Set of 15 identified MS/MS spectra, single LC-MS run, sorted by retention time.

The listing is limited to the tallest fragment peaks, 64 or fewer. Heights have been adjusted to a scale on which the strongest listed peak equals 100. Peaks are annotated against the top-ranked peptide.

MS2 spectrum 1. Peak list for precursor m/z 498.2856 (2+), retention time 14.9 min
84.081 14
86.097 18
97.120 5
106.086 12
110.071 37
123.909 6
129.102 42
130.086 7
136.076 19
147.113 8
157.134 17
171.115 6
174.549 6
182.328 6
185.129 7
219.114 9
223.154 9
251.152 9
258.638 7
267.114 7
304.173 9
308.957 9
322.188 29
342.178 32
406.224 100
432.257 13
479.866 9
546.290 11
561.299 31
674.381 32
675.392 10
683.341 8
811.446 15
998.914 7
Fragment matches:
147.113 → y(1)
432.257 → y(3)
561.299 → y(4)
674.381 → y(5)
811.446 → y(6)
406.224 → y(6)++
185.129 → b(2)
322.188 → b(3)
129.102 → y(1)-H2O
130.086 → y(1)-NH3
157.134 → a(2)
223.154 → IH-CO internal
251.152 → IH internal
84.081 → Imm-K-NH3
86.097 → Imm-L/I
110.071 → Imm-H
Likeliest peptide: AIHIEERK [99%]
Backbone bonds with an ion: 5 of 7
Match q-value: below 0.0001
From protein: NAD-disulfide oxidoreductase (BATR1942_13880, A0ABM5M0M1)

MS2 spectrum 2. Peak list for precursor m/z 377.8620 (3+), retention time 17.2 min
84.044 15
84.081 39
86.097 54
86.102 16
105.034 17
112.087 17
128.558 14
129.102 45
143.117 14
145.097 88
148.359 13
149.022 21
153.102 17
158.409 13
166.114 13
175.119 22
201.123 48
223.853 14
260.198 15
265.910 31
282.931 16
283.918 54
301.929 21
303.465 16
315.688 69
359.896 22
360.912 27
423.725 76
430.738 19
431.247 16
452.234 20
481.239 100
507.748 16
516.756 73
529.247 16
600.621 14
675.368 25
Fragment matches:
145.097 → y(3)++
675.368 → y(6)
452.234 → y(8)++
516.756 → y(9)++
129.102 → y(1)-H2O
507.748 → y(9)-H2O++
201.123 → a(2)
84.044 → Imm-E-H2O
84.081 → Imm-K-NH3
Likeliest peptide: VEPMKEEAAK [90%]
Backbone bonds with an ion: 4 of 9
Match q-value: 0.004
From protein: Glycerol-3-phosphate dehydrogenase (BATR1942_02250, A0ABM5LUL1)

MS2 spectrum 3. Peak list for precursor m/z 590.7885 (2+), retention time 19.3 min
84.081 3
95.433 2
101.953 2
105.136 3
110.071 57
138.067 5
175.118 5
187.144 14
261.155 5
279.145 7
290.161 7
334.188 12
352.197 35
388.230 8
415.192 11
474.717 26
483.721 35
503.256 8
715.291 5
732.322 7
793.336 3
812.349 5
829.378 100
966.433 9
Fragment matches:
175.118 → y(1)
388.230 → y(3)
503.256 → y(4)
732.322 → y(6)
829.378 → y(7)
415.192 → y(7)++
966.433 → y(8)
483.721 → y(8)++
352.197 → b(3)
793.336 → b(7)
715.291 → y(6)-NH3
812.349 → y(7)-NH3
474.717 → y(8)-H2O++
334.188 → b(3)-H2O
187.144 → a(2)
110.071 → Imm-H
Likeliest peptide: TIHPNDDVNR [99%]
Backbone bonds with an ion: 6 of 9
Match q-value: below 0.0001
From protein: Fumarate hydratase class II (fumC, A0ABM5M0W0)

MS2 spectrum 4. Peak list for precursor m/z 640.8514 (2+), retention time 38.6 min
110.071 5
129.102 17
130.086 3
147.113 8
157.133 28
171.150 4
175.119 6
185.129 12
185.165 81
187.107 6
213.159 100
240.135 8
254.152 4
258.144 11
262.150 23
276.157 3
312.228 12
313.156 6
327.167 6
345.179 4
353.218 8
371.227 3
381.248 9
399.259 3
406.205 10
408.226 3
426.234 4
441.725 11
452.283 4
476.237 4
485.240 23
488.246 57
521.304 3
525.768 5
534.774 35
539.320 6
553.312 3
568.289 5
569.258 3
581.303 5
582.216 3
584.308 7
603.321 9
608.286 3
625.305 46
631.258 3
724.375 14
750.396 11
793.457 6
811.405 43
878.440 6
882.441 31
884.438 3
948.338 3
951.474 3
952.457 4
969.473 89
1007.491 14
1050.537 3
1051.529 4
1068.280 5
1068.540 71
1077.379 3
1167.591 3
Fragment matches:
175.119 → y(1)
262.150 → y(2)
488.246 → y(4)
625.305 → y(5)
724.375 → y(6)
811.405 → y(7)
406.205 → y(7)++
882.441 → y(8)
441.725 → y(8)++
969.473 → y(9)
485.240 → y(9)++
1068.540 → y(10)
534.774 → y(10)++
584.308 → y(11)++
213.159 → b(2)
312.228 → b(3)
399.259 → b(4)
793.457 → b(8)
476.237 → y(9)-H2O++
1050.537 → y(10)-H2O
525.768 → y(10)-H2O++
381.248 → b(4)-H2O
452.283 → b(5)-H2O
539.320 → b(6)-H2O
185.165 → a(2)
187.107 → VS internal
240.135 → VSA-H2O internal
258.144 → VSA internal
345.179 → VSAS internal
110.071 → Imm-H
Likeliest peptide: IVVSASVHPESR [99%]
Backbone bonds with an ion: 10 of 11
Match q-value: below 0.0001
From protein: Probable glycine dehydrogenase (decarboxylating) subunit 1 (gcvPA, A0ABN3ZAU8)

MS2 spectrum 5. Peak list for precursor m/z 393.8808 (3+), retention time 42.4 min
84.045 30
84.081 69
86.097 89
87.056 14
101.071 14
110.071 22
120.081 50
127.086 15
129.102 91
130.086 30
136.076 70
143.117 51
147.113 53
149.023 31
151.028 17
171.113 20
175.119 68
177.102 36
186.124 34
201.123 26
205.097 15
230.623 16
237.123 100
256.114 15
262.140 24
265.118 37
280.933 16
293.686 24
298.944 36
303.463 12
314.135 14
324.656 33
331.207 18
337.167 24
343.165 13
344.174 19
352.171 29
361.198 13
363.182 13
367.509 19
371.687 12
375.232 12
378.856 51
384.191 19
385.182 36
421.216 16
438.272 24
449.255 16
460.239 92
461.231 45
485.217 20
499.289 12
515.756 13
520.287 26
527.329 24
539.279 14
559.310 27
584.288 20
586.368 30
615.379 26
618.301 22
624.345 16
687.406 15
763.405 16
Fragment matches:
147.113 → y(1)
262.140 → y(2)
363.182 → y(3)
460.239 → y(4)
230.623 → y(4)++
559.310 → y(5)
687.406 → y(6)
265.118 → b(2)
129.102 → y(1)-H2O
130.086 → y(1)-NH3
449.255 → y(8)-H2O++
237.123 → a(2)
314.135 → PTD internal
84.045 → Imm-E-H2O
84.081 → Imm-K-NH3
136.076 → Imm-Y
Likeliest peptide: TYEVKVPTDK [99%]
Backbone bonds with an ion: 7 of 9
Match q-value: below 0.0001
From protein: Iron hydroxamate-binding lipoprotein (BATR1942_19455, A0ABM5M3R6)

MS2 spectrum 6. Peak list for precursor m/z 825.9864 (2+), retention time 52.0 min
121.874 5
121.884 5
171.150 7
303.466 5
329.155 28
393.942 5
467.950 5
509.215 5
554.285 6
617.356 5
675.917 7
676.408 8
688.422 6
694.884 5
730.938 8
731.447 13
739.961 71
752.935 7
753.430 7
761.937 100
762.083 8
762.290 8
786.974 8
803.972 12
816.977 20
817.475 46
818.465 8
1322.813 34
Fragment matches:
1322.813 → y(13)
739.961 → y(14)++
329.155 → b(3)
617.356 → b(12)++
752.935 → b(15)++
731.447 → y(14)-NH3++
816.977 → precursor-H2O++
817.475 → precursor-NH3++
Likeliest peptide: GDRPATGRPVLLGITK [90%]
Backbone bonds with an ion: 4 of 15
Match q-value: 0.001
From protein: DNA-directed RNA polymerase subunit beta' (rpoC, A0ABM5M3F4)

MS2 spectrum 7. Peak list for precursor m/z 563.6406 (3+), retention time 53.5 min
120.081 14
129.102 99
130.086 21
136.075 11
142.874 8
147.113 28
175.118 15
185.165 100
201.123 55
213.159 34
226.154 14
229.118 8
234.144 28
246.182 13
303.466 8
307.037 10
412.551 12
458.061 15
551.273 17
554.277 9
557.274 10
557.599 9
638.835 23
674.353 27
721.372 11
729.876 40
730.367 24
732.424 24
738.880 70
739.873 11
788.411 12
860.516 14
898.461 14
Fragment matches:
147.113 → y(1)
234.144 → y(2)
732.424 → y(7)
860.516 → y(8)
638.835 → y(12)++
674.353 → y(13)++
738.880 → y(14)++
788.411 → y(15)++
213.159 → b(2)
129.102 → y(1)-H2O
130.086 → y(1)-NH3
729.876 → y(14)-H2O++
730.367 → y(14)-NH3++
185.165 → a(2)
201.123 → LS internal
229.118 → VE internal
Likeliest peptide: LVEAGETEKGLNTLSK [99%]
Backbone bonds with an ion: 8 of 15
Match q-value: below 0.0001
From protein: Tetratricopeptide repeat protein (BATR1942_09165, A0ABM5LXW7)

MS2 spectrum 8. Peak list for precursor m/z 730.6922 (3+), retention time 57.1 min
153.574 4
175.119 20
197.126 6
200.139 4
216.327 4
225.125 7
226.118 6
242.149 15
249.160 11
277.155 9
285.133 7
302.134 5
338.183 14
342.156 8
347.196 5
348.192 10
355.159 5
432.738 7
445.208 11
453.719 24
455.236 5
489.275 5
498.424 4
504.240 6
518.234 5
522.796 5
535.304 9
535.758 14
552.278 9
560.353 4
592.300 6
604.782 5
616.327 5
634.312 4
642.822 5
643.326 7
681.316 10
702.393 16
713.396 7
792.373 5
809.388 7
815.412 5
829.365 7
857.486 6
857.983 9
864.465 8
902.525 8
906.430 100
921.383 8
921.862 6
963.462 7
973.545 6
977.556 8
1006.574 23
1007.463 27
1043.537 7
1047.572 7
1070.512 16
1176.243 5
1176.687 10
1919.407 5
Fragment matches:
175.119 → y(1)
552.278 → y(4)
681.316 → y(5)
809.388 → y(6)
906.430 → y(7)
453.719 → y(7)++
1007.463 → y(8)
504.240 → y(8)++
242.149 → b(2)
1070.512 → b(9)
535.758 → b(9)++
592.300 → b(10)++
642.822 → b(11)++
445.208 → y(7)-NH3++
225.125 → b(2)-NH3
634.312 → b(11)-NH3++
200.139 → KA internal
226.118 → PQ internal
355.159 → PQE internal
643.326 → b(11)++ 13C
Likeliest peptide: IQQKAEEENITPQEYVDR [90%]
Backbone bonds with an ion: 8 of 17
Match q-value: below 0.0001
From protein: Methionine--tRNA ligase (metG, A0ABM5M3D2)
Likely co-fragmented peptide: FHGLPVTVIGHQR [z=2] - b(2) 285.133, b(3) 342.156, b(4) 455.236, y(9) 1006.574, y(11) 1176.687

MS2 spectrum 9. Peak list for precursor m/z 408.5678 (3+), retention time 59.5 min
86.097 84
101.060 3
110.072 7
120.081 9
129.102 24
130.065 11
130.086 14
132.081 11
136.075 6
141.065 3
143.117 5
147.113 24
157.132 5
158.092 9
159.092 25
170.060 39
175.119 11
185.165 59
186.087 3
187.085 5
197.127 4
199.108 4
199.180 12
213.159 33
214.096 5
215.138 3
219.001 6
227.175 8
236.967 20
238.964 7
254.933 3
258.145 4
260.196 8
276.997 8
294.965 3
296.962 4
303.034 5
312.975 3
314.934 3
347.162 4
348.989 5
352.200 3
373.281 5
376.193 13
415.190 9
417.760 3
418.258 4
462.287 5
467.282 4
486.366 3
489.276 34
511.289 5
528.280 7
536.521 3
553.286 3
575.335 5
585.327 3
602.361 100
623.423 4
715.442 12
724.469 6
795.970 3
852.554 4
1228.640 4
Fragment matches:
147.113 → y(1)
260.196 → y(2)
373.281 → y(3)
486.366 → y(4)
623.423 → y(5)
724.469 → y(6)
462.287 → y(8)++
129.102 → y(1)-H2O
130.086 → y(1)-NH3
417.760 → y(7)-H2O++
418.258 → y(7)-NH3++
352.200 → THI internal
415.190 → NAQT internal
86.097 → Imm-L/I
110.072 → Imm-H
159.092 → Imm-W
Likeliest peptide: WNAQTHILLK [99%]
Backbone bonds with an ion: 7 of 9
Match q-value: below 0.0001
From protein: Glycosyl transferase (General stress protein) (BATR1942_17150, A0ABM5M2L6)

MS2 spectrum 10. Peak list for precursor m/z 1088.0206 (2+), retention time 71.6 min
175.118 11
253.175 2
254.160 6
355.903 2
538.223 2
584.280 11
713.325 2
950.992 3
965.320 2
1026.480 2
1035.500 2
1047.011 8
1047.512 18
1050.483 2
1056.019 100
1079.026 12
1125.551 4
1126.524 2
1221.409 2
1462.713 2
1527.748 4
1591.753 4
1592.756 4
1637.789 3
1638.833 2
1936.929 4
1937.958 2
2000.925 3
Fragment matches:
175.118 → y(1)
538.223 → y(4)
1050.483 → y(9)
1462.713 → y(13)
1591.753 → y(14)
254.160 → b(2)
584.280 → b(5)
713.325 → b(6)
1125.551 → b(10)
1637.789 → b(15)
2000.925 → b(18)
1936.929 → b(18)-CH4SO
1056.019 → precursor-CH4SO++
1079.026 → precursor-H2O++
1592.756 → y(14) 13C
Likeliest peptide: RPNTDELGLEQVGVEM[+15.9949]TDR [90%]
Backbone bonds with an ion: 6 of 18
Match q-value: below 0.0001
From protein: Dihydrolipoyl dehydrogenase (BATR1942_05075, A0ABM5LVS4)

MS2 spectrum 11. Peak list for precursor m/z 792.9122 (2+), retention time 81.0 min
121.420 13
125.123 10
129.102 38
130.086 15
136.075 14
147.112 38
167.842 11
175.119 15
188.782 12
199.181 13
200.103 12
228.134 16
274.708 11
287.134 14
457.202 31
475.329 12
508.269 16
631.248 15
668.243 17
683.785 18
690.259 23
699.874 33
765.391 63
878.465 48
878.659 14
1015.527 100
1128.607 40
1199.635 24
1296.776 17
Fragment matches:
175.119 → y(1)
765.391 → y(6)
878.465 → y(7)
1015.527 → y(8)
508.269 → y(8)++
1128.607 → y(9)
1199.635 → y(10)
699.874 → y(12)++
457.202 → b(5)
200.103 → AQ internal
228.134 → NL internal
Likeliest peptide: ADAQAIHIFSENLR [99%]
Backbone bonds with an ion: 7 of 13
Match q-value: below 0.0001
From protein: RNA helicase (BATR1942_21115, A0ABM5M4F1)

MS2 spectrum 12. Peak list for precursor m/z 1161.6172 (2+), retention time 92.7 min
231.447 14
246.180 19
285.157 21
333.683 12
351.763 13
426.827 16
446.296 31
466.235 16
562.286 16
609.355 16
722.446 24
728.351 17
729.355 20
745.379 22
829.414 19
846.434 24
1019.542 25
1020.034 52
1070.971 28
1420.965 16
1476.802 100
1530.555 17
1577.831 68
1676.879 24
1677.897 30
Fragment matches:
246.180 → y(2)
446.296 → y(4)
609.355 → y(5)
722.446 → y(6)
1476.802 → y(13)
1577.831 → y(14)
1019.542 → y(18)++
285.157 → b(3)
745.379 → b(7)
846.434 → b(8)
466.235 → b(5)-NH3
728.351 → b(7)-NH3
829.414 → b(8)-NH3
562.286 → PTYVT internal
Likeliest peptide: LGNPTYVTPNKDNSVLYSIVK [90%]
Backbone bonds with an ion: 7 of 20
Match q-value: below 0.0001
From protein: 6-phosphogluconolactonase (BATR1942_04190, A0ABN3Z899)

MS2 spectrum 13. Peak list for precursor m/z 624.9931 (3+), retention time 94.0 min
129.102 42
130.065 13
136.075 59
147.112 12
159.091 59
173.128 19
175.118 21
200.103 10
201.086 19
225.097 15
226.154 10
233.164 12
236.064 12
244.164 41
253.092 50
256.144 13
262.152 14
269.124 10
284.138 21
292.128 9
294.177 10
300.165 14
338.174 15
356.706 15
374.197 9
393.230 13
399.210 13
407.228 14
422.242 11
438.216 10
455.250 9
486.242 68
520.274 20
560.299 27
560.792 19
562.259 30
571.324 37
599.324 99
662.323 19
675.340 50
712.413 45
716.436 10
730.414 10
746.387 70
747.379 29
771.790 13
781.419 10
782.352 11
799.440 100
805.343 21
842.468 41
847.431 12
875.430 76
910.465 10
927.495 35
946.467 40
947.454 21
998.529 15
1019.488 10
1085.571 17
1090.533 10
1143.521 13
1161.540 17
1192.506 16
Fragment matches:
175.118 → y(1)
262.152 → y(2)
399.210 → y(3)
486.242 → y(4)
599.324 → y(5)
300.165 → y(5)++
712.413 → y(6)
356.706 → y(6)++
799.440 → y(7)
927.495 → y(8)
998.529 → y(9)
562.259 → b(4)
675.340 → b(5)
338.174 → b(5)++
746.387 → b(6)
875.430 → b(7)
438.216 → b(7)++
946.467 → b(8)
1161.540 → b(10)
781.419 → y(7)-H2O
910.465 → y(8)-NH3
455.250 → y(8)-H2O++
269.124 → b(2)-NH3
1143.521 → b(10)-H2O
847.431 → a(7)
200.103 → AQ internal
201.086 → AE internal
225.097 → SH internal
Likeliest peptide: REEFLAEAQSLLSHSR [99%]
Backbone bonds with an ion: 12 of 15
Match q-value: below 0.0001
From protein: ABM domain-containing protein (BATR1942_20645, A0ABM5M4A9)

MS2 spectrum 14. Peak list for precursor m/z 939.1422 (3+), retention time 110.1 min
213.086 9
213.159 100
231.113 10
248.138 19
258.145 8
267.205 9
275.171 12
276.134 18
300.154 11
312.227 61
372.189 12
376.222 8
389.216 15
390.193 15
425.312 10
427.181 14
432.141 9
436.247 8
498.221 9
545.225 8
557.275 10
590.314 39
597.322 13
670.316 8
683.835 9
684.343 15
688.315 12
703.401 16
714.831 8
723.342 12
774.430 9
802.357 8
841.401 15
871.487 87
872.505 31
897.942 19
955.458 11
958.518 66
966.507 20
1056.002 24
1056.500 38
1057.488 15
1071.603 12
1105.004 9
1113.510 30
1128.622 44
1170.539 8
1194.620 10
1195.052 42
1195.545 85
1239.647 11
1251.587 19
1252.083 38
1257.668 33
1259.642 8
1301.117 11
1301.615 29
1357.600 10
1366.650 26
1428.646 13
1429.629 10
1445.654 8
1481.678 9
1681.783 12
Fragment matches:
275.171 → y(2)
390.193 → y(3)
590.314 → y(5)
703.401 → y(6)
774.430 → y(7)
871.487 → y(8)
436.247 → y(8)++
958.518 → y(9)
1071.603 → y(10)
1128.622 → y(11)
1257.668 → y(12)
276.134 → b(2)
389.216 → b(3)
723.342 → b(13)++
258.145 → y(2)-NH3
1239.647 → y(12)-H2O
372.189 → b(3)-NH3
557.275 → b(5)-NH3
688.315 → b(6)-NH3
802.357 → b(7)-H2O
1357.600 → b(12)-NH3
1428.646 → b(13)-NH3
714.831 → b(13)-NH3++
248.138 → a(2)
300.154 → DAI internal
427.181 → PDVD internal
498.221 → PDVDA internal
597.322 → PAISID internal
Likeliest peptide: QFLGQMDKPDVDAIEGLSPAISIDQK [99%]
Backbone bonds with an ion: 13 of 25
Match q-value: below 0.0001
From protein: UvrABC system protein A (uvrA, A0ABM5M1K5)

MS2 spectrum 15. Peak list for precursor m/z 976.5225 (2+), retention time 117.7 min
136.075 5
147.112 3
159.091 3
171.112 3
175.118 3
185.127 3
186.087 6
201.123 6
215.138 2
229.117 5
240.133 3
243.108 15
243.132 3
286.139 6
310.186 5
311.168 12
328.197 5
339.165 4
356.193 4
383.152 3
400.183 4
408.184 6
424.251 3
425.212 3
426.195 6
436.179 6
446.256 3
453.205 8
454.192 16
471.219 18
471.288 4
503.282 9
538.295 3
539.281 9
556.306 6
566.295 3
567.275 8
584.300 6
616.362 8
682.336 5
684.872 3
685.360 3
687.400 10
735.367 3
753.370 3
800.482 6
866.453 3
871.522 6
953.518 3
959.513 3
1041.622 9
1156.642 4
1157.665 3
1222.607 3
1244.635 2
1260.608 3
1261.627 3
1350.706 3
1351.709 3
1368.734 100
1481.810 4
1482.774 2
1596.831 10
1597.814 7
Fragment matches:
147.112 → y(1)
446.256 → y(4)
503.282 → y(5)
616.362 → y(6)
687.400 → y(7)
800.482 → y(8)
871.522 → y(9)
1041.622 → y(11)
1156.642 → y(12)
1368.734 → y(14)
684.872 → y(14)++
1481.810 → y(15)
1596.831 → y(16)
186.087 → b(2)
243.108 → b(3)
356.193 → b(4)
471.219 → b(5)
584.300 → b(6)
1350.706 → y(14)-H2O
1351.709 → y(14)-NH3
339.165 → b(4)-NH3
453.205 → b(5)-H2O
454.192 → b(5)-NH3
566.295 → b(6)-H2O
567.275 → b(6)-NH3
328.197 → a(4)
556.306 → a(6)
171.112 → GI internal
185.127 → LA internal
201.123 → ID-CO internal
215.138 → LE-CO internal
229.117 → ID internal
243.132 → LE internal
286.139 → GID internal
400.183 → NGID internal
Likeliest peptide: ANGIDIPDDGLALALGGLEK [98%]
Backbone bonds with an ion: 14 of 19
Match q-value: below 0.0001
From protein: Penicillin-binding protein 1 (BATR1942_02680, A0ABN3Z7L4)

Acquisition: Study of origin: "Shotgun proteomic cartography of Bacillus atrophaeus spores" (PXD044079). Biological source: Bacillus atrophaeus ATCC 9372. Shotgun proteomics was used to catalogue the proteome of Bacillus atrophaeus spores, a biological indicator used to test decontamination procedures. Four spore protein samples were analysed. Sample details: strain: ATCC 9372; material: spores; extract: SDS-PAGE single band, trypsin digest. Digestion enzyme: trypsin. Instrument for these spectra: Q Exactive HF.